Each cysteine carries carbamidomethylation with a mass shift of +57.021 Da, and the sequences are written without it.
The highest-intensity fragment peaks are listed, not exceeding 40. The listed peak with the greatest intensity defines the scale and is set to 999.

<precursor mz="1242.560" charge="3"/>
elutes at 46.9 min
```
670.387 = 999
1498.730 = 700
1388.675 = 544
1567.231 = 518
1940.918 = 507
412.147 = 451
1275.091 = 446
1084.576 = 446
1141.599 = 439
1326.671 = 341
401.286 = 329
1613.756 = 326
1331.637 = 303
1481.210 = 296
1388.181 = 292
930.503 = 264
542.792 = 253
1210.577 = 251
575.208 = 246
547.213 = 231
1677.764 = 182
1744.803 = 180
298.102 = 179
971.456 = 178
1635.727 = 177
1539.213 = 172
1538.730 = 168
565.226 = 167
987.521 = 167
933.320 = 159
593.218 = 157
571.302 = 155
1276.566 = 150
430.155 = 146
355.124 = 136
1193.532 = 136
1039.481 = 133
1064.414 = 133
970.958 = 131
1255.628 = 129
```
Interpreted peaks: [(401.29, "y3 +LIR"), (670.39, "y6 +PGD"), (930.50, "y8 +PY"), (987.52, "y9 +G"), (1084.58, "y10 +P"), (542.79, "y10^2"), (1141.60, "y11 +G"), (571.30, "y11^2"), (1255.63, "y12 +N"), (1326.67, "y13 +A"), (1498.73, "y15 +GD"), (1613.76, "y16 +N[Deamidated]"), (1744.80, "y17 +M"), (1940.92, "y19 +PV"), (970.96, "y19^2"), (1039.48, "y20^2 +H"), (1210.58, "y23^2 +NVE"), (1275.09, "y24^2 +E"), (1331.64, "y25^2 +I"), (1388.18, "y26^2 +L"), (1481.21, "y28^2 +GE"), (1538.73, "y29^2 +D"), (1567.23, "y30^2 +G"), (430.16, "b5"), (593.22, "b6 +Y"), (1064.41, "b11"), (298.10, "b3-18"), (355.12, "b4-18"), (412.15, "b5-18"), (575.21, "b6-18"), (933.32, "b10-18"), (565.23, "a6"), (971.46, "y19^2+i"), (1388.68, "y26^2+i")]
Putative IDs:
#1 EDAGGYGDGELIENVEHPVMN[Deamidated]GDANGPGPYPGDLIR | 99%
Modified residues: deamidation on N21
Elemental formula: C159H237N43O59S
Calculated monoisotopic mass: 3724.6587 Da
Share of listed intensity explained: 91%
Cleavages seen: 21 of 35
From protein: K Homology domain-containing protein (NEZAVI_LOCUS5212, A0A9P0H3T1)
Location: 886-921
Measured neutral mass: 3724.658 Da
Residues whose order the peaks leave open: E1-G5, G9-E10, N14-E16, P18-V19, G22-D23, P29-Y30, P31-D33, L34-R36

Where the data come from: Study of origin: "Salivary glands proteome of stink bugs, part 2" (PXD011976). Sample from Nezara viridula. Experimental condition: material: salivary glands; sex and stage: mature female; extract: soluble protein extract, trypsin digest. The peptides result from digestion with trypsin. The instrument was Q Exactive Plus.